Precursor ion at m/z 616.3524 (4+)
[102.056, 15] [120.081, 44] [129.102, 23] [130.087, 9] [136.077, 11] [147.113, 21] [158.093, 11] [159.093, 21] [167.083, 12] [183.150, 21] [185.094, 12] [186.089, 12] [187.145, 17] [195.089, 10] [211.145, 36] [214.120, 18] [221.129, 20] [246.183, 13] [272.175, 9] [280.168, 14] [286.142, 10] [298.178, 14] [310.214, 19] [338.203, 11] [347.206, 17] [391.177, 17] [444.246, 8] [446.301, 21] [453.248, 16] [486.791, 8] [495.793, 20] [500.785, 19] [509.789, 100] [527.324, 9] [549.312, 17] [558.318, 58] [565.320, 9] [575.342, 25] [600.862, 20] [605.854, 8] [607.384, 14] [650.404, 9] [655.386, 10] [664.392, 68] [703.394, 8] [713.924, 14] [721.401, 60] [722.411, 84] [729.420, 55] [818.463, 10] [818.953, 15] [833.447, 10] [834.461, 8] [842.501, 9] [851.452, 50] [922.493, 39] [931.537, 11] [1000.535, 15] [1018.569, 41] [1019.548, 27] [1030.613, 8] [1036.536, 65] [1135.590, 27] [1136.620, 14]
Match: GHKIEGVPSLPLVVNAEFESLVK
Match confidence: 99%
Lower-ranked matches: nothing close
Chemical formula: C113H184N28O33 | Calculated mass: 2461.3581 Da | Error: +9.1 ppm | Intensity explained: 77% | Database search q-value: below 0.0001 | From protein: Large ribosomal subunit protein uL4 (rpl4, P60846) | Observed mass: 2461.380 Da | Stretches of unproven order: G1-H2, K3-E5, G6-V7, L12-V13, S20-L21
Peak assignments: 147.113 (y1), 246.183 (y2), 446.301 (y4), 575.342 (y5), 722.411 (y6), 851.452 (y7), 922.493 (y8), 1036.536 (y9), 1135.590 (y10), 195.089 (b2), 565.320 (b5), 721.401 (b7), 818.463 (b8), 453.248 (b9(2+)), 1018.569 (b10), 509.789 (b10(2+)), 558.318 (b11(2+)), 664.392 (b13(2+)), 713.924 (b14(2+)), 129.102 (y1-H2O), 130.087 (y1-NH3), 833.447 (y7-H2O), 703.394 (b7-H2O), 444.246 (b9-H2O(2+)), 500.785 (b10-H2O(2+)), 549.312 (b11-H2O(2+)), 605.854 (b12-H2O(2+)), 655.386 (b13-H2O(2+)), 1000.535 (b19-NH3(2+)), 158.093 (internal NA-CO), 167.083 (internal PS-H2O), 183.150 (internal LP-CO), 185.094 (internal PS), 186.089 (internal NA), 211.145 (internal LP), 214.120 (internal VN), 280.168 (internal PSL-H2O), 286.142 (internal EGV), 298.178 (internal PSL), 310.214 (internal PLV), 607.384 (internal PSLPLV), 102.056 (E immonium), 120.081 (F immonium)

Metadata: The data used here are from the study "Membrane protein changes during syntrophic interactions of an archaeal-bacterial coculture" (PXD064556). The study's record names Nitratidesulfovibrio vulgaris str. Hildenborough and Methanococcus maripaludis S2. Proteins were digested with trypsin. Instrument: Orbitrap Exploris 480, HCD.